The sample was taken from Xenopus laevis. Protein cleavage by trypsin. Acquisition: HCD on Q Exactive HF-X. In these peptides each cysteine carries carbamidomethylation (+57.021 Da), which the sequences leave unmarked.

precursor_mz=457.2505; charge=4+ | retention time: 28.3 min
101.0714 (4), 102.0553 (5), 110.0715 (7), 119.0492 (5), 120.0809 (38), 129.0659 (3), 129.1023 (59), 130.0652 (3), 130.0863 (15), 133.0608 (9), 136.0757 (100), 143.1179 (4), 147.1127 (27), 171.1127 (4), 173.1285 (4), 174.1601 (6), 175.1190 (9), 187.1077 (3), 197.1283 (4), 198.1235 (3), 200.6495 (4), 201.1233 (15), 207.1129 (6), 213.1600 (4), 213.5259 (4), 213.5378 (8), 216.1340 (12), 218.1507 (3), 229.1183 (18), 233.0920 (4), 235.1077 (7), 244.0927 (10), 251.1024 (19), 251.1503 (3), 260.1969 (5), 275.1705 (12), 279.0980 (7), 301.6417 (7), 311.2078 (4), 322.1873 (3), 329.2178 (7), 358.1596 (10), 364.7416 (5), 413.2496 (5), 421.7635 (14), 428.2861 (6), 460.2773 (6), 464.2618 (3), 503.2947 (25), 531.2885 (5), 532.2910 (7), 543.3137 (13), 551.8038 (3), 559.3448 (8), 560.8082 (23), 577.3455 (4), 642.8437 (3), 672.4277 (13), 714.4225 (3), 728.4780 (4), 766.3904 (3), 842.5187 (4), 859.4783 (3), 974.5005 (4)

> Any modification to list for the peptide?
No, there is none to report.

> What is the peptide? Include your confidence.
SKIVDYDYNARLIGAK
Estimated confidence: 99%

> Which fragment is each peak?
101.0714 internal-GA-CO, 129.0659 internal-GA, 129.1023 y1-H2O, 130.0863 y1-NH3, 136.0757 imm(Y), 143.1179 internal-IG-CO, 147.1127 y1, 171.1127 internal-IG, 198.1235 b2-H2O, 201.1233 y2-NH3, 213.1600 internal-IV, 216.1340 b2, 218.1507 y2, 251.1024 internal-DY-CO, 275.1705 y3, 279.0980 internal-DY, 311.2078 b3-H2O, 329.2178 b3, 364.7416 y7^2+, 413.2496 y8-NH3^2+, 421.7635 y8^2+, 428.2861 b4, 503.2947 y9^2+, 543.3137 b5, 551.8038 y10-H2O^2+, 560.8082 y10^2+, 728.4780 y7, 842.5187 y8